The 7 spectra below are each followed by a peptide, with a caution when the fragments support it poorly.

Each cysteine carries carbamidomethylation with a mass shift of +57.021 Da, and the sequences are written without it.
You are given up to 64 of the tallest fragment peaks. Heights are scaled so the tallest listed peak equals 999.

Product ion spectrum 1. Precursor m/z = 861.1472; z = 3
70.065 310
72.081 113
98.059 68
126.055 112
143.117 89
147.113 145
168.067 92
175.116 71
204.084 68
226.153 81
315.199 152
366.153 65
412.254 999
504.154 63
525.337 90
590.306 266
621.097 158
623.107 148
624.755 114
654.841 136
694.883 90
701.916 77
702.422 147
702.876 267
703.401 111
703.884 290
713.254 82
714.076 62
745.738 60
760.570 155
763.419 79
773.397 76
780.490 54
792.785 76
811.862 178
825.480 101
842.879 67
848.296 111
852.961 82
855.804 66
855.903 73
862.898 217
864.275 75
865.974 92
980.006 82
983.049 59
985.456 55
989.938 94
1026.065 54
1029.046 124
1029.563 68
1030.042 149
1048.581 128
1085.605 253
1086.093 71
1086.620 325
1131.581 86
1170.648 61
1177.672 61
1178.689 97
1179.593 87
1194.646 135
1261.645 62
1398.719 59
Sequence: IEAEREPKPEPKPVEEVVLPPAK
Reliability: 0.90
Alternatives: n/a
Interpreted peaks: immonium P = 70.065; immonium V = 72.081; y1 = 147.113; y3 = 315.199; y4 = 412.254; y5 = 525.337; b10^2 = 590.306; y13^2 = 701.916; b12^2 = 702.876; y18-18^2 = 983.049; b18^2 = 1029.046; y11 = 1177.672; b10 = 1179.593

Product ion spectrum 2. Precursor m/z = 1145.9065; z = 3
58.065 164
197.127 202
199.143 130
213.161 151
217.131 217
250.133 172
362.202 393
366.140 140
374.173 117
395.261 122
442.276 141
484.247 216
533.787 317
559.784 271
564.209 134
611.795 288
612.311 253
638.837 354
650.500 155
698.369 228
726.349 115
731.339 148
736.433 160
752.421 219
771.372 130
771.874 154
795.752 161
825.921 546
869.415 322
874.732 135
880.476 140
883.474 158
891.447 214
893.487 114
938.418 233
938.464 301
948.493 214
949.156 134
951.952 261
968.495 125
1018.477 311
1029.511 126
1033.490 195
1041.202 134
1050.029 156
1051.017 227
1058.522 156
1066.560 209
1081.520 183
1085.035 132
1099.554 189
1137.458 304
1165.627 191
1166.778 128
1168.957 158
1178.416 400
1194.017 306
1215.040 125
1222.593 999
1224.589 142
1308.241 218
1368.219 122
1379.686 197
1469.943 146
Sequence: SAIRDNNPVVVLENELMYGVPFELSSEAQSK
Reliability: 0.90
Alternatives: n/a
Interpreted peaks: y3 = 362.202; internal ELM = 374.173; internal PVVV = 395.261; b9^2 = 484.247; b10^2 = 533.787; y11^2 = 611.795; b7 = 771.372; b15^2 = 825.921; b18^2 = 1029.511; b10 = 1066.560; b11 = 1165.627; y11 = 1222.593

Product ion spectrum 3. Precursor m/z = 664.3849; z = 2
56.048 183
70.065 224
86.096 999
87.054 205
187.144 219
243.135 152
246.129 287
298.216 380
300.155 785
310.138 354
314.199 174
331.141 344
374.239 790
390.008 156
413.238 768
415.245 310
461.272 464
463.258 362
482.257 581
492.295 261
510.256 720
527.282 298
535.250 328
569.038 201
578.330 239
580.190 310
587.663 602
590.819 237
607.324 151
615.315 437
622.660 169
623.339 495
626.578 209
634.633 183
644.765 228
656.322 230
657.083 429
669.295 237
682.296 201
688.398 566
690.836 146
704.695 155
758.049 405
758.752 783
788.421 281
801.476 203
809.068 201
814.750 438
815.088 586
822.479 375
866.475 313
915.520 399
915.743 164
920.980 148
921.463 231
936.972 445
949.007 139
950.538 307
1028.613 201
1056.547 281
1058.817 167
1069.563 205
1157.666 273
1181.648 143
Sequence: LGELNINISNIK
Reliability: 0.99
Alternatives: n/a
Interpreted peaks: immonium L/I = 86.096; immonium N = 87.054; b3 = 300.155; y3 = 374.239; b4 = 413.238; y4 = 461.272; b5-17 = 510.256; b5 = 527.282; b6-17 = 623.339; y6 = 688.398; y7 = 801.476; y8 = 915.520; y9 = 1028.613; y10 = 1157.666; b11 = 1181.648

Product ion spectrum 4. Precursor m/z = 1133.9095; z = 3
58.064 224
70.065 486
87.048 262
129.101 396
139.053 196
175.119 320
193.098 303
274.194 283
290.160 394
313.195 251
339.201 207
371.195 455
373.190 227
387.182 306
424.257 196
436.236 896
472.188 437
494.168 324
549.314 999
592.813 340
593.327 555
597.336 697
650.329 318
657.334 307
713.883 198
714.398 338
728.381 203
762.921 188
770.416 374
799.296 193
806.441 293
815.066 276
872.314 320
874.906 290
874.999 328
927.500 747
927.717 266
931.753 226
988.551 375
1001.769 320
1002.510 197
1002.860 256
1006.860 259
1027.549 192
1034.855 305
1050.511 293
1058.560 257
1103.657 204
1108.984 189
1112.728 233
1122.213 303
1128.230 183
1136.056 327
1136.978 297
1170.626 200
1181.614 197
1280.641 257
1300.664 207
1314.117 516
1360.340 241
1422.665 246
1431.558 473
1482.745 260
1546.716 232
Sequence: KPPTFGDASVIALELLNSGYEFDEGSIIFNR
Reliability: 0.90
Alternatives: n/a
Interpreted peaks: immonium P = 70.065; y1 = 175.119; b4 = 424.257; y3 = 436.236; y4 = 549.314; b12^2 = 592.813; b14^2 = 713.883; b15^2 = 770.416; y7 = 806.441; b17-18^2 = 874.999; b18^2 = 927.500; y9 = 1050.511; precursor-17^3 = 1128.230; b28^2 = 1482.745; y13 = 1546.716

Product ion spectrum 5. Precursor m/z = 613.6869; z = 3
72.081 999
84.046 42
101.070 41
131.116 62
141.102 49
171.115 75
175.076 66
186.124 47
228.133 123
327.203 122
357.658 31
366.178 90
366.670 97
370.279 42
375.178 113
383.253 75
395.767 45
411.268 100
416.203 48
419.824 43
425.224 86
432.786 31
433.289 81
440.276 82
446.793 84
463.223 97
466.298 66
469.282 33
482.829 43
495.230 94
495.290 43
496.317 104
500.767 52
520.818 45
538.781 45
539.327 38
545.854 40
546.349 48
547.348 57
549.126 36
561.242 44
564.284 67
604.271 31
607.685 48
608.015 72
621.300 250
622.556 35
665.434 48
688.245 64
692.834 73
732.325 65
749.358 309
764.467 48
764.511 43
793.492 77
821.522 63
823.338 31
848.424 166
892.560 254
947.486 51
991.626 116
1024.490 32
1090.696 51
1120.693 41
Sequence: KAVVGPLVGAVVQGTNSSR
Reliability: 0.99
Alternatives: n/a
Interpreted peaks: immonium V = 72.081; immonium Q = 101.070; b3-18^2 = 141.102; internal VQ = 228.133; internal VVQ = 327.203; y7-18^2 = 366.178; y7-17^2 = 366.670; y7^2 = 375.178; b9^2 = 411.268; y8-17^2 = 416.203; b10^2 = 446.793; y4 = 463.223; b11^2 = 496.317; y10-18^2 = 500.767; b12^2 = 545.854; y5 = 564.284; y6-17 = 604.271; precursor-18^3 = 607.685; precursor-17^3 = 608.015; y6 = 621.300; b7 = 665.434; y7-17 = 732.325; y7 = 749.358; b8 = 764.511; b9 = 821.522; y8 = 848.424; b10 = 892.560; y9 = 947.486; b11 = 991.626; b12 = 1090.696

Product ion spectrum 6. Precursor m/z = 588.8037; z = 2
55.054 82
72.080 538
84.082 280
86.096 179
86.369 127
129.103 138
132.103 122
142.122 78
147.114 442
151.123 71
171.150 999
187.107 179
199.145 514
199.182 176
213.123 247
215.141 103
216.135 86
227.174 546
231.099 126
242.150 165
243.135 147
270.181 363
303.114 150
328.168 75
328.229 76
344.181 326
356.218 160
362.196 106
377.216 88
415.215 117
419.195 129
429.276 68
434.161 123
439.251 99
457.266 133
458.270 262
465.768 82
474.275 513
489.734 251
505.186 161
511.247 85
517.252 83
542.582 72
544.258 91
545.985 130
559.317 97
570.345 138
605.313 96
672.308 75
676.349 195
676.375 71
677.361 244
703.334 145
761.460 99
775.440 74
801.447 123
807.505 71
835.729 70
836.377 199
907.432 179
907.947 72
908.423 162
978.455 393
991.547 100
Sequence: VVAACAMPVMK
Reliability: 0.99
Alternatives: n/a
Interpreted peaks: immonium V = 72.080; immonium K-17 = 84.082; y1-18 = 129.103; y1 = 147.114; a2 = 171.150; b2 = 199.145; internal VAA = 242.150; b3 = 270.181; internal AAC = 303.114; internal MPV = 328.168; y3 = 377.216; y4 = 474.275; y9^2 = 489.734; y5 = 605.313; y6 = 676.349; b7 = 703.334; y7 = 836.377; y8 = 907.432; y9 = 978.455

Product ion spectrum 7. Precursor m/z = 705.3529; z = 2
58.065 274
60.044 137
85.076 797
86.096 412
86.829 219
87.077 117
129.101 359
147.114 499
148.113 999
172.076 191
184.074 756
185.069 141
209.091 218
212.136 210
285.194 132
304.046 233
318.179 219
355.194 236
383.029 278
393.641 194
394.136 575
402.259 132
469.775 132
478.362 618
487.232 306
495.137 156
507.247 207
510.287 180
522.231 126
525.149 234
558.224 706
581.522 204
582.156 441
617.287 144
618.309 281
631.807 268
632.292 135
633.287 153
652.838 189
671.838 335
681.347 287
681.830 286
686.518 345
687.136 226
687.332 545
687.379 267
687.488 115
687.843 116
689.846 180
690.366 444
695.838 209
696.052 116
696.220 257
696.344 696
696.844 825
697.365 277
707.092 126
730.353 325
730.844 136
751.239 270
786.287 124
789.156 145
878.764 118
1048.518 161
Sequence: none found

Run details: Sample source (organism): Equus caballus. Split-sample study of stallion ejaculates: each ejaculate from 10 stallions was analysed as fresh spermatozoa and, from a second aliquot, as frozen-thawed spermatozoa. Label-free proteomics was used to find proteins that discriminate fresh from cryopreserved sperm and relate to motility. Digestion of the proteins employed trypsin. The peptide ions were fragmented by CID.